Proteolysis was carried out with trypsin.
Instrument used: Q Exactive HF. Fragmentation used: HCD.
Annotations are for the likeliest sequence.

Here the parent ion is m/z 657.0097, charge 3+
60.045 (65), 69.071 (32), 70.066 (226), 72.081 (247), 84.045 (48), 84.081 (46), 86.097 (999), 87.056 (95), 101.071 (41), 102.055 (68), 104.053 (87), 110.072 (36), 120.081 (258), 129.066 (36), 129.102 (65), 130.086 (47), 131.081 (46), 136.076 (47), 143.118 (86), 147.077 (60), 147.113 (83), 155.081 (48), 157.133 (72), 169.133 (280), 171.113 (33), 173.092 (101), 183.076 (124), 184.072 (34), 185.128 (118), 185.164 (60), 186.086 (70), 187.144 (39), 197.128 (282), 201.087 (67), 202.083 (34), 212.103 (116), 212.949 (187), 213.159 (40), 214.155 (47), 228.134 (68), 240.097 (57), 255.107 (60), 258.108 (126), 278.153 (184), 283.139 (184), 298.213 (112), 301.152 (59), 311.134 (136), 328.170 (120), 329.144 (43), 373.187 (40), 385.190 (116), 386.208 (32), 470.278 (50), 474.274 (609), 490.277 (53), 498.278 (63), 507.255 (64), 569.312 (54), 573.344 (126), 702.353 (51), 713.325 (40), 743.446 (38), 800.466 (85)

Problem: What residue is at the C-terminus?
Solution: K (lysine).

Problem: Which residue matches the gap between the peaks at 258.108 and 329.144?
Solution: Peak-to-peak difference 71.036; matches alanine (A), residue mass 71.037.

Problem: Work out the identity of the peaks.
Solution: 147.113 is y1 +K | 278.153 is y2 +M | 474.274 is y4 +PV | 573.344 is y5 +V | 743.446 is y7 +GI | 800.466 is y8 +G | 201.087 is b2 +EA | 258.108 is b3 +G | 329.144 is b4 +A | 713.325 is b8 | 129.102 is y1-H2O | 130.086 is y1-NH3 | 183.076 is b2-H2O | 240.097 is b3-H2O | 311.134 is b4-H2O | 507.255 is b6-H2O | 102.055 is a1 | 173.092 is a2 | 301.152 is a4 | 101.071 is int AG-CO | 129.066 is int AG | 143.118 is int GI-CO | 157.133 is int IA-CO | 169.133 is int PV-CO | 171.113 is int GI | 184.072 is int NS-H2O | 185.128 is int IA | 185.164 is int IV-CO | 186.086 is int AN | 197.128 is int PV | 202.083 is int NS | 213.159 is int IV | 228.134 is int GGI | 328.170 is int PVM | 385.190 is int PVMG | 569.312 is int PVMGIA | 60.045 is immonium S | 70.066 is immonium P | 72.081 is immonium V | 84.045 is immonium E-H2O | 84.081 is immonium K-NH3 | 86.097 is immonium L/I | 87.056 is immonium N | 104.053 is immonium M

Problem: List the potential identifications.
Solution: EAGAPVMGIANSAGGIVPVMK
Confidence: probable

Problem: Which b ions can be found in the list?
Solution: b2, b3, b4 and b8.

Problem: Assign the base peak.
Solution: Identity of m/z 86.097: immonium L/I - the immonium ion of leucine or isoleucine.